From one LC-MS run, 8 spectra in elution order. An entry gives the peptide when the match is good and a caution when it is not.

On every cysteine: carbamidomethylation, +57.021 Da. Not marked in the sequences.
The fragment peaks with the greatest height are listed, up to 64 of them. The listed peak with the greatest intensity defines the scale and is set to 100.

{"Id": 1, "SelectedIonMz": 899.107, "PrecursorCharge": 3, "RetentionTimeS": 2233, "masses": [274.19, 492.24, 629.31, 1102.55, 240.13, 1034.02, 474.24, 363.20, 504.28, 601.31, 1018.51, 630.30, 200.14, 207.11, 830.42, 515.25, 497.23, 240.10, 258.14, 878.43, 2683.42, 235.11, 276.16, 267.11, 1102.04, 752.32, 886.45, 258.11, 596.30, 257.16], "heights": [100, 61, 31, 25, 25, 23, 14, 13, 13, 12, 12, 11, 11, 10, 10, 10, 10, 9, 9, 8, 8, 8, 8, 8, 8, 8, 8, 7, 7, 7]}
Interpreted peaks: 200.14 [AK internal], 207.11 [a2], 235.11 [b2], 240.13 [KE-H2O internal], 257.16 [y2-NH3], 258.14 [KE internal], 267.11 [EH internal], 274.19 [y2], 363.20 [b3], 474.24 [b4-H2O], 492.24 [b4], 504.28 [y4], 601.31 [a5], 629.31 [b5], 878.43 [y8], 1102.04 [y20²⁺]
Rank 1: YAKEHGFSDAQLAELRGTSETEVR via the M+1 peak, 0.70 / YAKEHGFSDAQ[Deamidated]LAELRGTSETEVR, 0.15

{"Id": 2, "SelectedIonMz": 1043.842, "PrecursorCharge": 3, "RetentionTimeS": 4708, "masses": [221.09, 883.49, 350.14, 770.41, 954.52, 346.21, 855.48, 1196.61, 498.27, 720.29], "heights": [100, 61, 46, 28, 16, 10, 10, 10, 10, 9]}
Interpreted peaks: 221.09 [b2], 346.21 [y3], 350.14 [b3], 498.27 [y8²⁺], 720.29 [b7-H2O]
Rank 1: GYEVDSSVIDGPQSVVWDEAENRLHAQK via the M+1 peak, 0.50 / GYEVDSSVIDGPQSVVWDEAEN[Deamidated]RLHAQK, 0.05 / other, 0.45

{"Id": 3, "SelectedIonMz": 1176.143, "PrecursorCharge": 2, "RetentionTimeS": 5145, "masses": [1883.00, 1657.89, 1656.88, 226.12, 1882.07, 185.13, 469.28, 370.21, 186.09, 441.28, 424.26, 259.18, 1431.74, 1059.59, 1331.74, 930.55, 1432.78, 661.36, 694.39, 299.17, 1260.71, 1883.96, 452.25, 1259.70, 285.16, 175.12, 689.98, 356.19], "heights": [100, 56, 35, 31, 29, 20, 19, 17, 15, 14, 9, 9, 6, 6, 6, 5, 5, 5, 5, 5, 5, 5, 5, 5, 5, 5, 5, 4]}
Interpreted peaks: 175.12 [y1], 185.13 [b2], 186.09 [GGA internal], 226.12 [PGA internal], 285.16 [GQV internal], 299.17 [LGQ internal], 370.21 [b4], 441.28 [a5], 452.25 [b5-NH3], 469.28 [b5], 661.36 [y7], 694.39 [b7], 930.55 [y10], 1059.59 [y11], 1259.70 [y13], 1260.71 [y13 isotope], 1656.88 [y18], 1657.89 [y18 isotope]
Rank 1: ALGQVPQPGATATVEGLVLTGGASR via the M+1 peak, 0.85 / other, 0.15
Monoisotopic mass: 2349.2652 Da

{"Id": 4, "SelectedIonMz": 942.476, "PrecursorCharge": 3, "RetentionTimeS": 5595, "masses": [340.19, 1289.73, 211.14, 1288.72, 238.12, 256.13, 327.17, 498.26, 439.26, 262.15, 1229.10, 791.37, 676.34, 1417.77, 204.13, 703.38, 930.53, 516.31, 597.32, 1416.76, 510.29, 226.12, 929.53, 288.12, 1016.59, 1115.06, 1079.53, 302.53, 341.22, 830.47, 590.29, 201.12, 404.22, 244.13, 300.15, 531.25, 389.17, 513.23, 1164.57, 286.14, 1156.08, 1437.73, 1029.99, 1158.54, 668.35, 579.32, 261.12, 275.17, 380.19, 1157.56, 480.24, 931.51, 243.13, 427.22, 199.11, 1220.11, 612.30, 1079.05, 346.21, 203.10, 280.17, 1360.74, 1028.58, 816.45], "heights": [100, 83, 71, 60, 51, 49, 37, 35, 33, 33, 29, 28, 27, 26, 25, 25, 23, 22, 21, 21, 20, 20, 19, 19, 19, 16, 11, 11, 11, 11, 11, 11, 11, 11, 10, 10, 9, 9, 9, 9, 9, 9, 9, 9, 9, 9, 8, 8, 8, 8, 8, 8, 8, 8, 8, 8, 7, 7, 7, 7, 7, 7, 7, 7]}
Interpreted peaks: 204.13 [y2], 226.12 [b3-H2O], 244.13 [b3], 275.17 [y3], 286.14 [ADV internal], 288.12 [TAD internal], 327.17 [b4-H2O], 346.21 [y4], 389.17 [TTAD internal], 513.23 [b6-H2O], 516.31 [y6], 531.25 [b6], 612.30 [b7-H2O], 830.47 [y9], 929.53 [y10], 930.53 [y10 isotope], 1288.72 [y13], 1289.73 [y13 isotope]
Rank 1: AATTADVESAFDDLGAPYVVKADGLAAGK via the M+2 peak, 0.90
Monoisotopic mass: 2822.3974 Da

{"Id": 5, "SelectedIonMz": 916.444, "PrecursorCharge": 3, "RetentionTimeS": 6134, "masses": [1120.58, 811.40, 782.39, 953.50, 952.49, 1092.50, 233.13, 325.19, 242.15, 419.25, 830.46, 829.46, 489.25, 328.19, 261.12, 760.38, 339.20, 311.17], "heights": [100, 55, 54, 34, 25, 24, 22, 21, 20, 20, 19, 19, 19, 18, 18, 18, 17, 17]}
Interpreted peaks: 233.13 [YP-CO internal], 242.15 [AGI internal], 261.12 [YP internal], 325.19 [PLN internal], 339.20 [PAGI internal], 419.25 [y3], 782.39 [y6], 811.40 [b6], 952.49 [y8], 953.50 [y8 isotope], 1120.58 [y10]
Rank 1: KYQDIYPLNFDNDPAGIYAEMLR via the M+1 peak, 0.40 / KYQDIYPLNFDN[Deamidated]DPAGIYAEMLR, 0.10 / KYQDIYPLN[Deamidated]FDNDPAGIYAEMLR, 0.10 / other, 0.40

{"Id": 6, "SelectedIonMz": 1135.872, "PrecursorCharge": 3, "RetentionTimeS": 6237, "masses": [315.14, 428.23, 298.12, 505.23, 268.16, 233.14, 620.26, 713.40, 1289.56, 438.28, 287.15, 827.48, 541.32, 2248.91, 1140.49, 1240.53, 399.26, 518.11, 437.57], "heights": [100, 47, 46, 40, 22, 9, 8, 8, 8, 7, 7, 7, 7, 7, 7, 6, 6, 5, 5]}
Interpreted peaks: 287.15 [a2], 298.12 [b2-NH3], 315.14 [b2], 399.26 [LLTA internal], 428.23 [b3], 505.23 [y5], 541.32 [b4], 620.26 [y6], 713.40 [b6], 1289.56 [y24²⁺]
Rank 1: WQLLTALVTVGQADDEDVTAEQERDDTGDGR via the M+2 peak, 0.60 / other, 0.40

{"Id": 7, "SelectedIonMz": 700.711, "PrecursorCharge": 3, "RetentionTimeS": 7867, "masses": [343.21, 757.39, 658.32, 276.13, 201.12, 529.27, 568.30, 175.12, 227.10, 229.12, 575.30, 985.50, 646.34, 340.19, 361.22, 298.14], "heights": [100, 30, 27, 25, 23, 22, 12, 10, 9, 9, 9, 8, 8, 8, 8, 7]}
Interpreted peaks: 175.12 [y1], 201.12 [LD-CO internal], 227.10 [PE internal], 229.12 [LD internal], 276.13 [b3], 298.14 [APE internal], 340.19 [PEI internal], 343.21 [y3], 529.27 [y5], 568.30 [PEILD internal], 575.30 [b5], 646.34 [b6], 658.32 [y6]
Rank 1: AGFIWAPEILDIIEADPAR via the M+3 peak, 0.90
Monoisotopic mass: 2096.0942 Da

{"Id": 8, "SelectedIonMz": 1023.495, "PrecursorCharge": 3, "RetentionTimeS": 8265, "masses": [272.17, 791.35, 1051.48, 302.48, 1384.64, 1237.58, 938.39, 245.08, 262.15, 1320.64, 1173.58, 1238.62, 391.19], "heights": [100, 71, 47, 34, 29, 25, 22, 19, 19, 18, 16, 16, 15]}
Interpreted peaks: 245.08 [ED internal], 262.15 [y2], 391.19 [y3], 791.35 [y7], 938.39 [y8], 1051.48 [y9], 1173.58 [y11-CH4SO], 1237.58 [y11], 1238.62 [b12-NH3], 1320.64 [y12-CH4SO], 1384.64 [y12]
Rank 1: TLQQITIEDAAAADEIFSVLM[Oxidation]GEDVESR via the M+1 peak, 0.60 / TLQQ[Deamidated]ITIEDAAAADEIFSVLM[Oxidation]GEDVESR, 0.15 / TLQ[Deamidated]QITIEDAAAADEIFSVLM[Oxidation]GEDVESR, 0.15

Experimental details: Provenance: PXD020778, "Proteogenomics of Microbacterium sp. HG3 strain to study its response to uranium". The sample material stems from Microbacterium sp. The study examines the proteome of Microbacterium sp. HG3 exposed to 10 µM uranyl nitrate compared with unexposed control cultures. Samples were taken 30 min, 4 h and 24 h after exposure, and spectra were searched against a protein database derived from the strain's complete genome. The sample: strain: HG3. Peptides were produced with trypsin as the protease. The instrument used was Q Exactive HF.